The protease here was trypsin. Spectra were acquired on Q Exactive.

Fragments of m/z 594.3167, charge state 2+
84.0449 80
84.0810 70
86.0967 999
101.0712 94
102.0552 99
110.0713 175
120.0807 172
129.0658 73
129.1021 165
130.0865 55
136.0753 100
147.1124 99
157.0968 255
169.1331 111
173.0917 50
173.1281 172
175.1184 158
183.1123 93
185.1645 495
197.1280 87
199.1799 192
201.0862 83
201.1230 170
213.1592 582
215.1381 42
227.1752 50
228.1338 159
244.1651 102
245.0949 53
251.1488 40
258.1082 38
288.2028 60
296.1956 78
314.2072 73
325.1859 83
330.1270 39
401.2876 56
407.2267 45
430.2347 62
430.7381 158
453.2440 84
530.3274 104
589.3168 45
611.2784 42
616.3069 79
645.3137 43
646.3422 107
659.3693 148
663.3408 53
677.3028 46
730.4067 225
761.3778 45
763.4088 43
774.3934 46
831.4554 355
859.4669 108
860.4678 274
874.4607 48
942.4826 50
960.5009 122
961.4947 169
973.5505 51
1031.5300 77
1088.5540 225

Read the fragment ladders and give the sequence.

The precursor ion (m/z 594.3167, charge 2+) has a neutral mass of 1186.619 Da.

y ladder, read from the C-terminal end, beginning with water plus a proton (19.018):
y1 175.1184: +156.1006 = R
y2 288.2028: +113.0844 = L/I
y3 401.2876: +113.0848 = L/I
y4 530.3274: +129.0398 = E
y5 659.3693: +129.0419 = E
y6 730.4067: +71.0374 = A
y7 831.4554: +101.0487 = T
y8 960.5009: +129.0455 = E
y9 1031.5300: +71.0291 = A
y10 1088.5540: +57.0240 = G
From the end of the y ladder to the whole peptide (MH+): 99.07 = V

With a proton (1.007) as the starting point, the b ladder from the N-terminus reads:
b ion 157.0968: +156.0895 = perhaps R, or G + V (order unknown)
b ion 228.1338: +71.0370 = A

The match is the peptide VGAETAEELIR. Its calculated mass is 1186.619 Da. Caveat: nothing in these steps tells L from I.

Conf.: near certain
Explained peaks: 86.0967 immonium L/I; 831.4554 y7; 157.0968 b2; 730.4067 y6; 1088.5540 y10; 129.1021 a2; 228.1338 b3; 175.1184 y1; 659.3693 y5; 960.5009 y8; 530.3274 y4; 102.0552 immonium E; 84.0449 immonium E-18; 1031.5300 y9; 288.2028 y2; 401.2876 y3; 942.4826 y8-18; 407.2267 y7-18(2+); 330.1270 internal AEE; 258.1082 internal GAE
Probable second peptide in the scan: IISIDGNLASGK/2 at m/z 594.34, with 147.1124 y1; 227.1752 b2; 314.2072 b3; 761.3778 y8; 874.4607 y9; 961.4947 y10